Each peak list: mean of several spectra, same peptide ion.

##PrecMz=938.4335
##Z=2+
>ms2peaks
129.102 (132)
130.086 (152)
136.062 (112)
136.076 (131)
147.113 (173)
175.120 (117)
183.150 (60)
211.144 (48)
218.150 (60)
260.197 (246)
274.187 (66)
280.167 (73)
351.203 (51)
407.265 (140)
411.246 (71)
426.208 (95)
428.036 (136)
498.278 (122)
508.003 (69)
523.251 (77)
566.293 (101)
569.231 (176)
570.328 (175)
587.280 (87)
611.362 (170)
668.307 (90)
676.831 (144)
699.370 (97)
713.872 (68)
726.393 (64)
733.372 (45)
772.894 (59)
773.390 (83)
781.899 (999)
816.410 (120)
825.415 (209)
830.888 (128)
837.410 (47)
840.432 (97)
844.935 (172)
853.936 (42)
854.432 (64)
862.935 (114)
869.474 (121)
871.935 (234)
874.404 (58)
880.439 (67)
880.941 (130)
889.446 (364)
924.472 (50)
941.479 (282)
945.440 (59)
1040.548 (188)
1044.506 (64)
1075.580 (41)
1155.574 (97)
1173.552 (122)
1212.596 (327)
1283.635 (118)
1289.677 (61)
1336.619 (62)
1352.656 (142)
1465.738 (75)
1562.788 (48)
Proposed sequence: GASPLS[+79.9663]AGDVTNDLSHVR
Confidence: secure
Mods: phosphorylation on S6
Formula: C74H123N24O31P
Explained intensity: 51%
Backbone bonds with an ion: 14 of 17
Stretches of unproven order: G1-A2, P4-S6
Annotation: y1 = 175.12; y2 = 274.19; y3 = 411.25; y4 = 498.28; y5 = 611.36; y6 = 726.39; y7 = 840.43; y8 = 941.48; y9 = 1040.55; y10 = 1155.57; y11 = 1212.60; y12 = 1283.64; y15^2 = 830.89; y16^2 = 874.40; y13-98 = 1352.66; y13-98^2 = 676.83; y14-98 = 1465.74; y14-98^2 = 733.37; y15-98 = 1562.79; y15-98^2 = 781.90; y16-98^2 = 825.42; b7-98 = 566.29; b10-98 = 837.41; parent-98^2 = 889.45; internal PL-28 = 183.15; internal PL = 211.14

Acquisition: Sample organism: Escherichia coli. Fragmented by HCD.